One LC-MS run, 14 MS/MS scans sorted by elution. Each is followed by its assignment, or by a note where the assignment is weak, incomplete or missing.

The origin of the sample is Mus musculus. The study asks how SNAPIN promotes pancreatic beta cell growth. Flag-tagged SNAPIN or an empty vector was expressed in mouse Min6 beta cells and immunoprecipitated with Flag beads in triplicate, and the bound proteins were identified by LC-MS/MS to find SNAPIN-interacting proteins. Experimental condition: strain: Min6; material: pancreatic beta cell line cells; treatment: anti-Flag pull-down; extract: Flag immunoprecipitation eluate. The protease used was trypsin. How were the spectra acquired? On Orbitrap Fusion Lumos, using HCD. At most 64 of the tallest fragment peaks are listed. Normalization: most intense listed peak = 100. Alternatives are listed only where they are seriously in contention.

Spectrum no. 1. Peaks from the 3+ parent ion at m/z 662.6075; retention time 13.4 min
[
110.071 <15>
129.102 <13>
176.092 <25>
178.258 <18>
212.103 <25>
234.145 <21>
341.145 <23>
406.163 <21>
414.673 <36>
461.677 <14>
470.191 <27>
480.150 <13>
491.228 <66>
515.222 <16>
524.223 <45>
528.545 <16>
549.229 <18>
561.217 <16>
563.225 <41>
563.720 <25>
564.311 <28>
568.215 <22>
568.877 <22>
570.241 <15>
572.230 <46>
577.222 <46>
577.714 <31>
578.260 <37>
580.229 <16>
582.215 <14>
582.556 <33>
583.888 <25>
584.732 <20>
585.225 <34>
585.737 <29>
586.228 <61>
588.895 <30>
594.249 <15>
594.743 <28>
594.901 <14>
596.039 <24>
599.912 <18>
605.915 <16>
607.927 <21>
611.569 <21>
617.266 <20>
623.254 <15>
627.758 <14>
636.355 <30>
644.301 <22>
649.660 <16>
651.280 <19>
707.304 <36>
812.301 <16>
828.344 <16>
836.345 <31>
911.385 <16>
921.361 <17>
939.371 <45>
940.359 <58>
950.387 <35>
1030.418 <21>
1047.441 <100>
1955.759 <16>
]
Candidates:
  VQHN[Deamidated]GNC[Carbamidomethyl]QPNEESPC[Carbamidomethyl]SK - likely
  VQHNGN[Deamidated]C[Carbamidomethyl]QPNEESPC[Carbamidomethyl]SK - unlikely
The peaks do not settle the modification site.
Observed mass: 1984.801 Da
Fragment ions (first sequence):
imm(H): 110.071
y1-H2O: 129.102
y2: 234.145
int(PNE): 341.145
b7++: 406.163
b8-NH3++: 461.677
b8++: 470.191
y4: 491.228
y9-H2O++: 515.222
y9++: 524.223
y5: 578.260
b6: 651.280
y6: 707.304
y7: 836.345
b8-H2O: 921.361
b8: 939.371
y8: 950.387
y9-NH3: 1030.418
y9: 1047.441

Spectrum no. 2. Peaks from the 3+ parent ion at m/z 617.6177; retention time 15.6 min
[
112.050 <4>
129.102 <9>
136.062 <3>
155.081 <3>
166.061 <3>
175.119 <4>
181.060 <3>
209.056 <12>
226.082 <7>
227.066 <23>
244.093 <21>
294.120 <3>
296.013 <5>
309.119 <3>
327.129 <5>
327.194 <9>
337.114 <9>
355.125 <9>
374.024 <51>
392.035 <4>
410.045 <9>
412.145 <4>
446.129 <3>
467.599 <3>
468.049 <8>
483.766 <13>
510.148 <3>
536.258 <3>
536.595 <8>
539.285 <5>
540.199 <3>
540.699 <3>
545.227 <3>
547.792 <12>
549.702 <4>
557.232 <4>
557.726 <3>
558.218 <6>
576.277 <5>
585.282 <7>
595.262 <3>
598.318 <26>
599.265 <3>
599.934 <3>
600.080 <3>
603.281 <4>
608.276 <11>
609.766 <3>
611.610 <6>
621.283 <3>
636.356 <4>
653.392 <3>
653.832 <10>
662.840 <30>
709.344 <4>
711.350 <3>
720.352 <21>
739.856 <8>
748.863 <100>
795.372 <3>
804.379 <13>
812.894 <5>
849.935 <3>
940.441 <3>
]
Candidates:
  ENQ[Ammonia-loss]GDETQGQQPPQRR - possible
  EN[Ammonia-loss]QGDETQGQQPPQRR - unlikely
The peaks do not settle the modification site.
Observed mass: 1849.831 Da
Fragment ions (first sequence):
y1: 175.119
b2-H2O: 226.082
b2-NH3: 227.066
b2: 244.093
a3: 327.129
y5++: 327.194
b3-H2O: 337.114
b3: 355.125
b4: 412.145
y8++: 483.766
b5-NH3: 510.148
y9-NH3++: 539.285
y9++: 547.792
y10++: 598.318
prec-H2O+++: 611.610
y5-NH3: 636.356
y11-H2O++: 653.832
y11++: 662.840
y12-H2O++: 711.350
y12++: 720.352
y13-H2O++: 739.856
y13++: 748.863
y14-H2O++: 795.372
y14++: 804.379

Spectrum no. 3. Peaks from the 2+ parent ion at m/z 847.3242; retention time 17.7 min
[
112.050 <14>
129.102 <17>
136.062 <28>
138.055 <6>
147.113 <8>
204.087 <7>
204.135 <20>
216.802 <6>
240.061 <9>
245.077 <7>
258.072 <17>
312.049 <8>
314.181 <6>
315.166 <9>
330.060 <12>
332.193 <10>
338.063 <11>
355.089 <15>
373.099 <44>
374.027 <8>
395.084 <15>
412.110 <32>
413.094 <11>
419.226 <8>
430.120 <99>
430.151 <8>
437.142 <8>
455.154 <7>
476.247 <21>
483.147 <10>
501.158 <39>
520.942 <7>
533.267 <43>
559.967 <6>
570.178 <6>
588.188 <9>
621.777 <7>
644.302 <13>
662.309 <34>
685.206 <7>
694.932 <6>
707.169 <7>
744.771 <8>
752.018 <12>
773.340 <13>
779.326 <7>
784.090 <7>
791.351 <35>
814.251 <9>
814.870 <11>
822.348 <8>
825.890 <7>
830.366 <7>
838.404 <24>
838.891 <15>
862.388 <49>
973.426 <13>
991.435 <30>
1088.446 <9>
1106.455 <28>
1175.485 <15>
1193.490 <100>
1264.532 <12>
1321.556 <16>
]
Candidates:
  [Formyl]-DNDGASDEAEEGGSQGK - probable
PTMs: formylation on the N-terminus
Matched intensity: 75%
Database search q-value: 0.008
Observed mass: 1692.634 Da
Fragment ions:
y1-H2O: 129.102
y1: 147.113
y2: 204.135
b2-H2O: 240.061
int(DE): 245.077
b2: 258.072
y3-H2O: 314.181
y3-NH3: 315.166
y3: 332.193
b3-H2O: 355.089
b3: 373.099
b4-H2O: 412.110
b4-NH3: 413.094
y4: 419.226
b4: 430.120
y5: 476.247
b5-H2O: 483.147
b5: 501.158
y6: 533.267
b6-H2O: 570.178
b6: 588.188
y7-H2O: 644.302
y7: 662.309
b7-H2O: 685.206
y8-H2O: 773.340
y8: 791.351
b8-H2O: 814.251
y9: 862.388
y10-H2O: 973.426
y10: 991.435
y11-H2O: 1088.446
y11: 1106.455
y12-H2O: 1175.485
y12: 1193.490
y13: 1264.532
y14: 1321.556

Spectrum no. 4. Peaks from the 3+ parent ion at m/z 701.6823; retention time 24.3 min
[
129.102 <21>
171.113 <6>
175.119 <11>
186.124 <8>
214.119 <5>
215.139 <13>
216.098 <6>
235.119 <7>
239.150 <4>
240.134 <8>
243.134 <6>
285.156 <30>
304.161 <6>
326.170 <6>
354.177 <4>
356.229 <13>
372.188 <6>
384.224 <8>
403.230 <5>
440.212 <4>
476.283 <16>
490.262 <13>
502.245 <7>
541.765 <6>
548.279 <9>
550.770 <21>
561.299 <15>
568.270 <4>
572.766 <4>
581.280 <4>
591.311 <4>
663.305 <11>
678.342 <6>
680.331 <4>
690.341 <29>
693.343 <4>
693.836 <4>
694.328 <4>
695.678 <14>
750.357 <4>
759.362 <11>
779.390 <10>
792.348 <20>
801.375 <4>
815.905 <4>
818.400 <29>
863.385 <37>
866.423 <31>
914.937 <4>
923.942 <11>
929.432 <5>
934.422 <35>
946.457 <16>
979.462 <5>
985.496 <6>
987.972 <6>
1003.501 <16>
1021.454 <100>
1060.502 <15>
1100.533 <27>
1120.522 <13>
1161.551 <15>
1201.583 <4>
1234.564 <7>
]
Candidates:
  KQDTLGTSATPHSTSN[Deamidated]STIR - confident
PTMs: deamidation on N16
Matched intensity: 33%
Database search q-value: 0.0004
Observed mass: 2102.025 Da
Fragment ions:
y1: 175.119
y3-H2O++: 186.124
b2-H2O: 239.150
b2-NH3: 240.134
b3-H2O: 354.177
b3: 372.188
y4: 476.283
y9++: 502.245
y10-H2O++: 541.765
y10++: 550.770
y5: 591.311
y6: 678.342
y13++: 680.331
prec-H2O+++: 695.678
y15-H2O++: 750.357
y15++: 759.362
y7: 779.390
y16++: 815.905
y8: 866.423
y18-H2O++: 914.937
y18++: 923.942
y19-NH3++: 979.462
b10-H2O: 985.496
y19++: 987.972
b10: 1003.501
y10: 1100.533
y11: 1201.583

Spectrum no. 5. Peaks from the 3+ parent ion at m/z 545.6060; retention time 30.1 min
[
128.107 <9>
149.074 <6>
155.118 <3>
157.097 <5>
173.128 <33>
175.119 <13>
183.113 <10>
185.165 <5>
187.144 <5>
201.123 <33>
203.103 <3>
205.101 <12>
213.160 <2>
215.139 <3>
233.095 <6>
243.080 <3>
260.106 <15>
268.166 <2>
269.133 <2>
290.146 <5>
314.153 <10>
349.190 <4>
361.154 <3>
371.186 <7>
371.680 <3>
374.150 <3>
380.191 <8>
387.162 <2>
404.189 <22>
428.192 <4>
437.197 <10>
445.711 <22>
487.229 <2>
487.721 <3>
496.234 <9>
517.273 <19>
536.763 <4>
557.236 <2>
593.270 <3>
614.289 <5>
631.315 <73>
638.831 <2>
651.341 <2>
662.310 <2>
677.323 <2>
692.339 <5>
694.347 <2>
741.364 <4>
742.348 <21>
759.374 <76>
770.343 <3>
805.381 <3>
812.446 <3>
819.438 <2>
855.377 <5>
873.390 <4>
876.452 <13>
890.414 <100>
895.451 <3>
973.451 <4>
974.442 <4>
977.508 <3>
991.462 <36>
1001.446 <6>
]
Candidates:
  FGGNGKLAMQNLNDR - confident
PTMs: none
Matched intensity: 59%
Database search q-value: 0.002
Observed mass: 1633.796 Da
Fragment ions:
y1: 175.119
int(MQ): 260.106
y2: 290.146
y6-H2O++: 371.186
y6-NH3++: 371.680
int(MQN): 374.150
y6++: 380.191
y3-NH3: 387.162
y3: 404.189
y7-NH3++: 437.197
y7++: 445.711
int(MQNL): 487.229
y4: 517.273
y5-NH3: 614.289
y5: 631.315
y6-H2O: 741.364
y6-NH3: 742.348
y6: 759.374
y7-NH3: 873.390
y7: 890.414

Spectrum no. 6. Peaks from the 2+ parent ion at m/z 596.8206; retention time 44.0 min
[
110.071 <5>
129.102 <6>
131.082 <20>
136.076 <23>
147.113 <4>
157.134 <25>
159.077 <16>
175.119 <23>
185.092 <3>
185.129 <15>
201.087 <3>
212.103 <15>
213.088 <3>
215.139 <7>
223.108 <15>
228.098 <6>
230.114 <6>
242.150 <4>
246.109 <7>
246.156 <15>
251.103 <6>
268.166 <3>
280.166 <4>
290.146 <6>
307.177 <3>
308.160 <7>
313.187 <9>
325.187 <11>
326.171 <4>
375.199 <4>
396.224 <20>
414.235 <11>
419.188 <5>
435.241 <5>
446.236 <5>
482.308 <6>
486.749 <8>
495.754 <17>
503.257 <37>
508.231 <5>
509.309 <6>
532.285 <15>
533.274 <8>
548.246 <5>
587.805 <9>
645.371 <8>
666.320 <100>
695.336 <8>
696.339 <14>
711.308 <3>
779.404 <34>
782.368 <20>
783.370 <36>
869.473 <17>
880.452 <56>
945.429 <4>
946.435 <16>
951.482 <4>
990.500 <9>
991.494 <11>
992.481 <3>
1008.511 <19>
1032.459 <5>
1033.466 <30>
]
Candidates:
  ALQTIYGAEAR - confident
PTMs: none
Matched intensity: 56%
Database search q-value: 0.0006
Observed mass: 1191.627 Da
Fragment ions:
imm(Y): 136.076
a2: 157.134
y1: 175.119
b2: 185.129
int(AE): 201.087
int(QT-H2O): 212.103
int(TI): 215.139
int(QT): 230.114
int(LQ): 242.150
y2: 246.156
b3: 313.187
y3: 375.199
b4-H2O: 396.224
b4: 414.235
y4: 446.236
y9-H2O++: 495.754
y5: 503.257
b5-H2O: 509.309
y6: 666.320
y7: 779.404
y8: 880.452
y9-H2O: 990.500
y9-NH3: 991.494
y9: 1008.511

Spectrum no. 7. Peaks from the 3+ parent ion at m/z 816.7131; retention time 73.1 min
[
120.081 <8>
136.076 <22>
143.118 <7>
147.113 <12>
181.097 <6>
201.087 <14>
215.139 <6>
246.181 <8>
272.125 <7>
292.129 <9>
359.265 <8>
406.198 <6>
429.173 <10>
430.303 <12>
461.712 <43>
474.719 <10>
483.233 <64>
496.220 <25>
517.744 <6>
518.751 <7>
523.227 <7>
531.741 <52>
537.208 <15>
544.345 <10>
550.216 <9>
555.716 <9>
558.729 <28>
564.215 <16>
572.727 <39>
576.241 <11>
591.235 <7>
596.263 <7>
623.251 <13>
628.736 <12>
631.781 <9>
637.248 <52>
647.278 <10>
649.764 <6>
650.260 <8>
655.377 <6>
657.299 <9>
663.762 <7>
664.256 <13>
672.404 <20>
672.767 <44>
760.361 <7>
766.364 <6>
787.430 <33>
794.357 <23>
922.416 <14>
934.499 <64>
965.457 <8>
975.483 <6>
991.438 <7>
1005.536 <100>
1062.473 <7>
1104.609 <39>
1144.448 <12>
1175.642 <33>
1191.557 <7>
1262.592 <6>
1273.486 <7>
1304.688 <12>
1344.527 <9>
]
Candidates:
  YQDHLHQC[Trioxidation]AEAVAFDQNALVK - probable
PTMs: trioxidation on C8
Matched intensity: 67%
Observed mass: 2447.117 Da
Fragment ions:
imm(F): 120.081
imm(Y): 136.076
y1: 147.113
int(AE): 201.087
y2: 246.181
int(AEA): 272.125
b2: 292.129
y3: 359.265
int(DQNA): 429.173
y4: 430.303
b7++: 461.712
b8++: 537.208
y5: 544.345
b9-NH3++: 564.215
b9++: 572.727
b10-NH3++: 628.736
b10++: 637.248
y6-NH3: 655.377
b5: 657.299
b11-H2O++: 663.762
b11-NH3++: 664.256
y6: 672.404
b11++: 672.767
a6: 766.364
y7: 787.430
b6: 794.357
b7: 922.416
y8: 934.499
y9: 1005.536
y10: 1104.609
b9: 1144.448
y11: 1175.642
b10: 1273.486
y12: 1304.688
b11: 1344.527

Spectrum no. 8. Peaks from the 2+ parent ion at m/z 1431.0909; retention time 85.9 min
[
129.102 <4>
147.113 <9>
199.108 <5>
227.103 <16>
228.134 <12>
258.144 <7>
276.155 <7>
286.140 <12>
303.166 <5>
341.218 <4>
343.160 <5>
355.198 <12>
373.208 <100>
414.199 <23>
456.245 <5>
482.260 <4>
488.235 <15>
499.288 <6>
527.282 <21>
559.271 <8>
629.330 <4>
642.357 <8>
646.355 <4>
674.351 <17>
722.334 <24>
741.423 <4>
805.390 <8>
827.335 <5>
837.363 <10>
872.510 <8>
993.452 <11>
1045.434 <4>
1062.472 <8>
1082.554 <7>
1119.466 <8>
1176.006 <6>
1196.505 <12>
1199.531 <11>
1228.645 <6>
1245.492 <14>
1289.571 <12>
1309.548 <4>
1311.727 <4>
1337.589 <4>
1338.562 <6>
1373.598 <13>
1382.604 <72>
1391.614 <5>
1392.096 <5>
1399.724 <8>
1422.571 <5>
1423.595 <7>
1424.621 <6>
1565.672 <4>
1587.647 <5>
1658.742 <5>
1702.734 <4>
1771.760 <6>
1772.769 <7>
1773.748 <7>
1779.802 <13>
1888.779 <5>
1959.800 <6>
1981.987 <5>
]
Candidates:
  ADVQLFMADDAYSHHS[Phospho]GVDYADPEK - probable
PTMs: phosphorylation on S16
Matched intensity: 55%
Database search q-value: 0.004
Observed mass: 2860.167 Da
Fragment ions:
y1-H2O: 129.102
y1: 147.113
int(PE-CO): 199.108
int(PE): 227.103
int(VQ): 228.134
a3: 258.144
y2: 276.155
b3: 286.140
int(VQL): 341.218
int(DVQ): 343.160
y3-H2O: 355.198
y3: 373.208
b4: 414.199
int(DVQL): 456.245
y4: 488.235
a5: 499.288
b5: 527.282
y5: 559.271
a6: 646.355
b6: 674.351
y6: 722.334
b7: 805.390
y7: 837.363
y9: 993.452
y19-H3PO4++: 1045.434
y10-H3PO4: 1062.472
y11-H3PO4: 1199.531
prec-NH3++: 1422.571

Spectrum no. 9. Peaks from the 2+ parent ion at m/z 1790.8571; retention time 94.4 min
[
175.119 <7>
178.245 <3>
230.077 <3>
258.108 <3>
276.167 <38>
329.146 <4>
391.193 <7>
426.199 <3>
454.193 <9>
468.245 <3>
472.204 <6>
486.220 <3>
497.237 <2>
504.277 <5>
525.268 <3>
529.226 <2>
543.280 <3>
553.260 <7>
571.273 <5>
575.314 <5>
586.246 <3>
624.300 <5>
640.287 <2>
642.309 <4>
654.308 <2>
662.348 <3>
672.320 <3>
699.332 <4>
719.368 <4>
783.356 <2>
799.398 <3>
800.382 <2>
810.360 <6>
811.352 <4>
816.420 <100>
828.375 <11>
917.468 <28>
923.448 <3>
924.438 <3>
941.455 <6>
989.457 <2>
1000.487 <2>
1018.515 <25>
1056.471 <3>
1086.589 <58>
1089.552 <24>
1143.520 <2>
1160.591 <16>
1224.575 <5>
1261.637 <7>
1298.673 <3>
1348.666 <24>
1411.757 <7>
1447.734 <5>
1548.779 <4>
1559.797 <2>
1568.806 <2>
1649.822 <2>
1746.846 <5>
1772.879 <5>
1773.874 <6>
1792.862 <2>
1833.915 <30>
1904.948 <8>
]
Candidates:
  EINDVAGEIDSVTSSGTAPSTTVSTAATTPGSAIDTR as its M+1 isotope - confident
PTMs: none
Matched intensity: 77%
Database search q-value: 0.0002
Observed mass: 3579.700 Da (M+1 peak)
Fragment ions:
y1: 175.119
int(ND): 230.077
int(AGE): 258.108
y2: 276.167
int(NDV): 329.146
y3: 391.193
b4-H2O: 454.193
b4: 472.204
y4: 504.277
a5: 543.280
b5-H2O: 553.260
b5: 571.273
y5: 575.314
b6-H2O: 624.300
b6: 642.309
y6: 662.348
b7: 699.332
y7: 719.368
y8-NH3: 799.398
a8: 800.382
b8-H2O: 810.360
b8-NH3: 811.352
y8: 816.420
b8: 828.375
y9: 917.468
b9-H2O: 923.448
b9-NH3: 924.438
b9: 941.455
y10: 1018.515
y11: 1089.552
b11: 1143.520
y12: 1160.591
b12-H2O: 1224.575
y13: 1261.637
y14: 1348.666
y15: 1447.734
y16: 1548.779
y17: 1649.822
y19: 1833.915
y20: 1904.948

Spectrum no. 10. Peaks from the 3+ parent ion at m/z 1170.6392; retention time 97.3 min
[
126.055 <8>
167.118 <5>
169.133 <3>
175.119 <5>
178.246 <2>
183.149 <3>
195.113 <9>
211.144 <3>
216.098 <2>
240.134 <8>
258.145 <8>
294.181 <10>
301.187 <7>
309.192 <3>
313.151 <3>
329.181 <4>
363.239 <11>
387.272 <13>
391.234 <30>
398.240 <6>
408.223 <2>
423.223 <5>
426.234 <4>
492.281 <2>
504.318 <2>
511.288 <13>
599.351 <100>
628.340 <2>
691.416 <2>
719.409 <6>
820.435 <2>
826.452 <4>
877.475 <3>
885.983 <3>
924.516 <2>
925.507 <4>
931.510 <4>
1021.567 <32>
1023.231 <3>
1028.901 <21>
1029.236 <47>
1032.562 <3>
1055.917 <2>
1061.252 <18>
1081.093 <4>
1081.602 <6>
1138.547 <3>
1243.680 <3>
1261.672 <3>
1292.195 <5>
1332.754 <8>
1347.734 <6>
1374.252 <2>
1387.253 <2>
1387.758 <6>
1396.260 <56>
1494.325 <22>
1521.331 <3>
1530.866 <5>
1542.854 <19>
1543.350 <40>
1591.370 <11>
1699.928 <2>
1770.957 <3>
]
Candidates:
  LSGAPPPVPPASVR[Methyl]PC[Carbamidomethyl]LTPAPTPTIPPIDPDVLR - unlikely
Observed mass: 3508.896 Da
Fragment ions:
int(PP-CO): 167.118
y1: 175.119
int(IP-CO): 183.149
int(PP): 195.113
int(IP): 211.144
int(SGA): 216.098
b3-H2O: 240.134
b3: 258.145
int(PPV): 294.181
a4: 301.187
int(SGAP): 313.151
b4: 329.181
y3: 387.272
int(PPPV): 391.234
a5: 398.240
b5-H2O: 408.223
int(PPID): 423.223
b5: 426.234
y9++: 511.288
y5: 599.351
a8: 691.416
b8: 719.409
y8: 924.516
y9: 1021.567
y12: 1332.754
y25++: 1347.734
y26-H2O++: 1387.253
y26-NH3++: 1387.758
y26++: 1396.260
y28++: 1494.325
y14: 1530.866
y29++: 1542.854
y29++ isotope: 1543.350
y30++: 1591.370

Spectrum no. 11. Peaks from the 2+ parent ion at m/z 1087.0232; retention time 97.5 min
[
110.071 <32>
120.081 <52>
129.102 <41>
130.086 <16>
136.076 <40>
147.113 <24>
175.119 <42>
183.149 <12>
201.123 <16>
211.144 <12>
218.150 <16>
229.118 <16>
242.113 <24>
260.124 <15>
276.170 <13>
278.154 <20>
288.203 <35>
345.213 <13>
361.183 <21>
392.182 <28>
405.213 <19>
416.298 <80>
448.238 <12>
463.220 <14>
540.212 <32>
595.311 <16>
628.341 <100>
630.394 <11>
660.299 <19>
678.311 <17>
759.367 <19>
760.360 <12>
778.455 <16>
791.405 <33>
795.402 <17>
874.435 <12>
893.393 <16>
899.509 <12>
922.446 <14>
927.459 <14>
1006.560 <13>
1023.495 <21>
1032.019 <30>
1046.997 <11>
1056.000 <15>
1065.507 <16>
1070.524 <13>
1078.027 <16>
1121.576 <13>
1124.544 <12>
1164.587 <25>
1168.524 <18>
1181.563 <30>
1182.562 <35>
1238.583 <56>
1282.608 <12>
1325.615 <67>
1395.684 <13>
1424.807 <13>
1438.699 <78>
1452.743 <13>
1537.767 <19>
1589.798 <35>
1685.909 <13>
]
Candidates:
  FKEC[Carbamidomethyl]HSM[Oxidation]LDINALFTEAK as its M+3 isotope - likely
  FKEC[Carbamidomethyl]H[Oxidation]SMLDINALFTEAK as its M+3 isotope - unlikely
The peaks do not settle the modification site.
Observed mass: 2172.032 Da (M+3 peak)
Fragment ions (first sequence):
imm(H): 110.071
imm(F): 120.081
y1-H2O: 129.102
y1-NH3: 130.086
y1: 147.113
y2-NH3: 201.123
y2: 218.150
b2: 276.170
b3: 405.213
y4: 448.238
y5: 595.311
y9: 1006.560
y10: 1121.576

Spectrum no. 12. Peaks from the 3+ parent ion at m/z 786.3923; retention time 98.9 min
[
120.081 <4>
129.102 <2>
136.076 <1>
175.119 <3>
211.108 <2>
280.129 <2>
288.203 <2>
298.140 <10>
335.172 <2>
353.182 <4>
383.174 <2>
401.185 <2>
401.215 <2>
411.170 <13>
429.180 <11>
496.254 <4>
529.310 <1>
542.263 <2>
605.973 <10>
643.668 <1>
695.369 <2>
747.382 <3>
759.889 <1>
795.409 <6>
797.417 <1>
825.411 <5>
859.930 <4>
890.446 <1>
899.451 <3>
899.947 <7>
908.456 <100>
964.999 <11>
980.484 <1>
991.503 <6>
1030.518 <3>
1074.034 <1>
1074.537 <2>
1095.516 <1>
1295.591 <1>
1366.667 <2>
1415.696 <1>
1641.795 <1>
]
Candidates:
  LN[Ammonia-loss]SMLPEAERLEPFSMKPER - likely
Observed mass: 2356.155 Da
Fragment ions:
imm(F): 120.081
y1: 175.119
b2: 211.108
b3-H2O: 280.129
b3: 298.140
a4: 401.185
y3: 401.215
b4-H2O: 411.170
b4: 429.180
y8++: 496.254
y4: 529.310
b5: 542.263
y11++: 695.369
y6: 747.382
y12++: 759.889
y13++: 795.409
y14++: 859.930
y15-H2O++: 899.451
y15-NH3++: 899.947
y15++: 908.456
y16++: 964.999
y8: 991.503
y17++: 1030.518
y18++: 1074.034
y18++ isotope: 1074.537
b12: 1366.667

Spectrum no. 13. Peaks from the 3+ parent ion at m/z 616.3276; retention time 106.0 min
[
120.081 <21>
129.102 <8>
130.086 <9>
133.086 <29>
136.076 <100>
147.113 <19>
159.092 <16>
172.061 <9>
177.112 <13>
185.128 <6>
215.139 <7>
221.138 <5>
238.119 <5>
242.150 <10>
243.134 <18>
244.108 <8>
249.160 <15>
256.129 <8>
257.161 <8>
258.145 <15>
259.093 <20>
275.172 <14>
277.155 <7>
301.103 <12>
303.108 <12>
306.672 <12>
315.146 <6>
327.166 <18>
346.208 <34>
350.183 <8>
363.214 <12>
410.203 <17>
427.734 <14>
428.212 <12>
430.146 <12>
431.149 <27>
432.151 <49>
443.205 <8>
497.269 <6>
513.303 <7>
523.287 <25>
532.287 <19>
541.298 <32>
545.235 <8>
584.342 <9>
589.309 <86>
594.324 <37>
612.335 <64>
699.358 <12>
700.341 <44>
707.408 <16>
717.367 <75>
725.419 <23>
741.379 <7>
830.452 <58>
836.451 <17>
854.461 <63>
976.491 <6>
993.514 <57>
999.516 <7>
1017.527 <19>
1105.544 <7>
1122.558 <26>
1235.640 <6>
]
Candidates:
  PSAATLALEYLQGWAQK - confident
PTMs: none
Matched intensity: 78%
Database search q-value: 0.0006
Observed mass: 1845.961 Da
Fragment ions:
y1-H2O: 129.102
y1-NH3: 130.086
imm(Y): 136.076
y1: 147.113
imm(W): 159.092
int(LA): 185.128
int(TL): 215.139
b3-H2O: 238.119
int(LQ): 242.150
int(LE): 243.134
int(GW): 244.108
int(YL-CO): 249.160
b3: 256.129
y2-H2O: 257.161
y2-NH3: 258.145
y2: 275.172
int(YL): 277.155
int(GWA): 315.146
b4: 327.166
y3: 346.208
b5-H2O: 410.203
b5: 428.212
int(QGWA): 443.205
a6: 513.303
b6-H2O: 523.287
y4: 532.287
b6: 541.298
a7: 584.342
y5: 589.309
b7-H2O: 594.324
b7: 612.335
y6-NH3: 700.341
b8-H2O: 707.408
y6: 717.367
b8: 725.419
y7: 830.452
b9-H2O: 836.451
b9: 854.461
y8-NH3: 976.491
y8: 993.514
b10-H2O: 999.516
b10: 1017.527
y9: 1122.558
y10: 1235.640

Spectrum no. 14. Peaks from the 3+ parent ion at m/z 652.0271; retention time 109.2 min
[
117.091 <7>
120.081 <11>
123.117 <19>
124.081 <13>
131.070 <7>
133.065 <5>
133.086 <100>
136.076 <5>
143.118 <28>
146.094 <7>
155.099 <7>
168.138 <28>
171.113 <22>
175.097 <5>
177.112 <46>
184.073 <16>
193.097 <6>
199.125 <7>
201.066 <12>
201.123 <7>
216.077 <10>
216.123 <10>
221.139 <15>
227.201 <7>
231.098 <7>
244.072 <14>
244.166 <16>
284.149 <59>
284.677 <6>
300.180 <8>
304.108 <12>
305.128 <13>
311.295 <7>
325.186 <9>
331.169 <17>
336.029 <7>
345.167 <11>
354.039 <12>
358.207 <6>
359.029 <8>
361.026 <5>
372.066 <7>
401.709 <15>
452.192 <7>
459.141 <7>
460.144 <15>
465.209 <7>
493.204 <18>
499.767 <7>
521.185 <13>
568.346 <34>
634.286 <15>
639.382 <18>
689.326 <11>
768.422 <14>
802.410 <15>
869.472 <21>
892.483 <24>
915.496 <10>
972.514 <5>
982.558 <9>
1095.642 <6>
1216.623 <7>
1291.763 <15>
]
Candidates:
  VAPEEHPVLLTEAPLNPK - probable
PTMs: none
Matched intensity: 29%
Observed mass: 1953.059 Da
Fragment ions:
a2: 143.118
b2: 171.113
y2: 244.166
y5++: 284.677
int(PLN): 325.186
y3: 358.207
int(PEEH): 493.204
y5: 568.346
y6: 639.382
int(PEEHPV): 689.326
y7: 768.422
y8: 869.472
y16++: 892.483
b9: 972.514
y9: 982.558
y10: 1095.642
y12: 1291.763